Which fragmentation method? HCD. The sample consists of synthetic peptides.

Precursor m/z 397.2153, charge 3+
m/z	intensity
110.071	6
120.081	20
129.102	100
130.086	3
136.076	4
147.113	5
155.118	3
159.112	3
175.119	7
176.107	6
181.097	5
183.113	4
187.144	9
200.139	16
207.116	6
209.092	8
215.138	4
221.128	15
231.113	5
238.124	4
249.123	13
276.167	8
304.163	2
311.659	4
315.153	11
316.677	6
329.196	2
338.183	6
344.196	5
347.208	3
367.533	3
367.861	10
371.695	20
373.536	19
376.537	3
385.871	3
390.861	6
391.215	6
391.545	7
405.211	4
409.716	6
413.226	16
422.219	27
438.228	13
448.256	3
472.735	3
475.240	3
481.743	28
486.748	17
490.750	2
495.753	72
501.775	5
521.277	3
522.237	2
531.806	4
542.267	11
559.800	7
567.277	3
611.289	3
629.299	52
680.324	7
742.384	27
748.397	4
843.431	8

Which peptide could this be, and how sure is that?
AKFTISEHTR
Confidence: 99%
Close rivals: n/a

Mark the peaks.
175.12 -> y1; 276.17 -> y2; 413.23 -> y3; 207.12 -> y3++; 542.27 -> y4; 629.30 -> y5; 315.15 -> y5++; 742.38 -> y6; 371.70 -> y6++; 843.43 -> y7; 422.22 -> y7++; 495.75 -> y8++; 559.80 -> y9++; 373.54 -> y9+++; 200.14 -> b2; 347.21 -> b3; 448.26 -> b4; 611.29 -> y5-H2O; 486.75 -> y8-H2O++; 183.11 -> b2-NH3; 329.20 -> b3-H2O; 391.22 -> prec-H2O+++; 187.14 -> TI-CO internal; 215.14 -> TI internal; 221.13 -> FT-CO internal; 231.11 -> FT-H2O internal; 249.12 -> FT internal; 110.07 -> immonium H; 120.08 -> immonium F